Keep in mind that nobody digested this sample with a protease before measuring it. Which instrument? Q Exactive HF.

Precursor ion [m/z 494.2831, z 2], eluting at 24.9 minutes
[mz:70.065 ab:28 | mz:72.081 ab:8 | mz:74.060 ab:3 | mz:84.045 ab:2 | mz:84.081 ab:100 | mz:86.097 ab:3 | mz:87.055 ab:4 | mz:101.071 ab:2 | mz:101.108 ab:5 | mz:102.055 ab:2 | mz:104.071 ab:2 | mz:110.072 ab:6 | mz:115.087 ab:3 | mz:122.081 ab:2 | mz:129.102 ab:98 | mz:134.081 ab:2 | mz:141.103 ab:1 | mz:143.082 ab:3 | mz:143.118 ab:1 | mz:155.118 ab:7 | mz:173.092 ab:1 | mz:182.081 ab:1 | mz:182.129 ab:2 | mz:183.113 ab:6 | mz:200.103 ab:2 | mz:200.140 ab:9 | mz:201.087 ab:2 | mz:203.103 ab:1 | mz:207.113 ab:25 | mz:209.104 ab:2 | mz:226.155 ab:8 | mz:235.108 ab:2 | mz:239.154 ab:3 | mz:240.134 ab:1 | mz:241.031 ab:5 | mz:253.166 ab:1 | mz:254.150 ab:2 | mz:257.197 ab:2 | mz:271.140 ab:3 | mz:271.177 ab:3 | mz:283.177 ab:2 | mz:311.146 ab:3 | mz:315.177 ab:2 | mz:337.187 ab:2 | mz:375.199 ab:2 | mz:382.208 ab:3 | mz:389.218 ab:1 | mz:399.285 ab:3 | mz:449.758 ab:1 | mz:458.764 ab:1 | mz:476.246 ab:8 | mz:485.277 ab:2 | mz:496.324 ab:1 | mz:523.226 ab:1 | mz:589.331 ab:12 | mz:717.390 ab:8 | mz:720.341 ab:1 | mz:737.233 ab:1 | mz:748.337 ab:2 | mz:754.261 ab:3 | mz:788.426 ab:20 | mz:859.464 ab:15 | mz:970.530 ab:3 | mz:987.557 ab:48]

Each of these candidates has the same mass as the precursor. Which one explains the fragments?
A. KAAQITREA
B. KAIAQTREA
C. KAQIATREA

A, that is, KAAQITREA.

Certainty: very strong
Peak assignments: 375.199 [y3], 476.246 [y4], 589.331 [y5], 717.390 [y6], 788.426 [y7], 859.464 [y8], 200.140 [b2], 271.177 [b3], 449.758 [b8++], 201.087 [y2-H2O], 182.129 [b2-H2O], 183.113 [b2-NH3], 253.166 [b3-H2O], 254.150 [b3-NH3], 382.208 [b4-NH3], 101.108 [a1], 485.277 [precursor-H2O++], 987.557 [precursor], 271.140 [int(AAQ)], 74.060 [imm(T)], 84.045 [imm(E-H2O)], 84.081 [imm(K-NH3)], 86.097 [imm(L/I)], 101.071 [imm(Q)], 102.055 [imm(E)]